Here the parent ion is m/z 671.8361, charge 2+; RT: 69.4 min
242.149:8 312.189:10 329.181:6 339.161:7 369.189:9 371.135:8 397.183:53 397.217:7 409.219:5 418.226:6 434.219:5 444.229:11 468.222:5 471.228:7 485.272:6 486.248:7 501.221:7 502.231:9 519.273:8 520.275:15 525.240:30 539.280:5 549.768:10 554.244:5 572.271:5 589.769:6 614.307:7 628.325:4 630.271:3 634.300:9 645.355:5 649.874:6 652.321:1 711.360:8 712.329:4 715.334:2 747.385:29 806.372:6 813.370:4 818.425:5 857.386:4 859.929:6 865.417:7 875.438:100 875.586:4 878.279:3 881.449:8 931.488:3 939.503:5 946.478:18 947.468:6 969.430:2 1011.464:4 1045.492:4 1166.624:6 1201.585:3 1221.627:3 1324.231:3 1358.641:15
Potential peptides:
  [Gln->pyro-Glu]-QVWAGAIDTVGDK | 0.99
Chemical formula: C60H91N15O20; Calculated monoisotopic mass: 1341.6565 Da; Error: +0.9 ppm; Bonds covered: 7 of 12; Source protein: Probable acrylyl-CoA reductase AcuI (acuI, P26646); Taxon: Escherichia coli; Neutral mass: 1341.658 Da; Stretches of unproven order: Q1-W3, V10-K13
Labelled peaks: 242.149 -> internal GAI; 369.189 -> a3; 397.183 -> b3; 418.226 -> y4; 468.222 -> b4; 519.273 -> y5; 525.240 -> b5; 634.300 -> y6; 747.385 -> y7; 806.372 -> b8-H2O; 818.425 -> y8; 875.438 -> y9; 946.478 -> y10

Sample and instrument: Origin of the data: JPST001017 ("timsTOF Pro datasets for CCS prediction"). Source organism: Escherichia coli. Tryptic digest of Escherichia coli proteins was fractionated by strong cation exchange (SCX) StageTips and measured on a trapped ion mobility instrument. The data serve to test a model that predicts peptide collision cross section (CCS) values. Conditions of this sample: run type: fraction series; extract: tryptic digest, SCX StageTip fractionation; fraction: SCX fraction 2. Enzyme used for proteolysis: trypsin. MS used: timsTOF Pro.